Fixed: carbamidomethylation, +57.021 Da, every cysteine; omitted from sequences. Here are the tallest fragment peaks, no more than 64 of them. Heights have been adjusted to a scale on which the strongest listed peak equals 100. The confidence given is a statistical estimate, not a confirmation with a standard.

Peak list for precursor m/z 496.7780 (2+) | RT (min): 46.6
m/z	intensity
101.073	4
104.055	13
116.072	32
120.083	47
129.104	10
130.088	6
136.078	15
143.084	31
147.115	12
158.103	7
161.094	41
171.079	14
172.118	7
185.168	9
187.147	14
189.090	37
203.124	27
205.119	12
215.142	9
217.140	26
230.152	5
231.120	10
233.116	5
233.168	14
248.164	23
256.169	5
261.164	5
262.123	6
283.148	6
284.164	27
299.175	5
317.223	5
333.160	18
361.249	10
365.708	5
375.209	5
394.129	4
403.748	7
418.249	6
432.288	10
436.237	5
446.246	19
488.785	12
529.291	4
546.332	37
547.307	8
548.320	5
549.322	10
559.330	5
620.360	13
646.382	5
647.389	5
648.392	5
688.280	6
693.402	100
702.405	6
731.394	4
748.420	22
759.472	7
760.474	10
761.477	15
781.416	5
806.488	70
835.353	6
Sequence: MIQALFNR
Est. probability: 90%
Modifications: none; Molecular formula: C44H73N13O11S; Monoisotopic mass: 991.5273 Da; Error: +14.2 ppm; Intensity explained: 15%; Cleavages seen: 4 of 7; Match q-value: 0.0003; Species: Carnobacterium divergens; Neutral mass: 991.541 Da; Residues the ladder does not order: M1-I2, F6-R8
Identified fragments:
* 104.055 = imm(M)
* 120.083 = imm(F)
* 217.140 = a(2)
* 436.237 = y(3)
* 549.322 = y(4)
* 620.360 = y(5)
* 731.394 = y(6)-NH3
* 748.420 = y(6)

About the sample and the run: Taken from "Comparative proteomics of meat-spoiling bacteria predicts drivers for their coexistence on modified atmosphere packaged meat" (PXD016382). Recorded for this sample: material: bacterial cells; medium: meat simulation medium; time: exponential growth phase. The proteins had been digested by trypsin. Fragmentation: HCD; instrument: Q Exactive HF-X.